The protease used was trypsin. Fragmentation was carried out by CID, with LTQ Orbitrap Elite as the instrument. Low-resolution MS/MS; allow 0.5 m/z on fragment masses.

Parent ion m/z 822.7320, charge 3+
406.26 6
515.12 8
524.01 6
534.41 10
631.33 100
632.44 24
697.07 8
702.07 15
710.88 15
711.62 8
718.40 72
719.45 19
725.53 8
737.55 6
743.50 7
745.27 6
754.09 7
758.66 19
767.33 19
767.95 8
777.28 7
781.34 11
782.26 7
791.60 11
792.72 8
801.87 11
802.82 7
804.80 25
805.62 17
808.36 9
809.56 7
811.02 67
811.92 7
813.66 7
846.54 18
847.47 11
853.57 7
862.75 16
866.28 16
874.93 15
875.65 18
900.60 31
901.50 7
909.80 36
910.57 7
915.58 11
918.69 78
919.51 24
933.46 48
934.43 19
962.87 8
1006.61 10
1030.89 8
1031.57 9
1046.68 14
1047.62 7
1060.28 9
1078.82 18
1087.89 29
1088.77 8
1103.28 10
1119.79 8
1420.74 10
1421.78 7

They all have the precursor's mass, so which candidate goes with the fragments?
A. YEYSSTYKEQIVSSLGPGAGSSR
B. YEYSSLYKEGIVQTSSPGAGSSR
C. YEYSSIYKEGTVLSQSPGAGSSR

Answer: C
How many b and y ions does each candidate match? 10 for A, 14 for B and 21 for C.

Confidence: high, 99%
Identified fragments: 406.26 is y4, 534.41 is y6, 631.33 is y7, 718.40 is y8, 846.54 is y9, 933.46 is y10, 1046.68 is y11, 524.01 is y11 2+, 781.34 is y16 2+, 862.75 is y17 2+, 1087.89 is y21 2+, 743.50 is b6, 1420.74 is b12, 710.88 is b12 2+, 767.33 is b13 2+, 811.02 is b14 2+, 874.93 is b15 2+, 918.69 is b16 2+, 1030.89 is b19 2+, 1103.28 is b21 2+, 853.57 is y17-H2O 2+, 1078.82 is y21-H2O 2+, 702.07 is b12-H2O 2+, 632.44 is y7 M+1, 719.45 is y8 M+1, 847.47 is y9 M+1, 934.43 is y10 M+1, 1047.62 is y11 M+1, 1421.78 is b12 M+1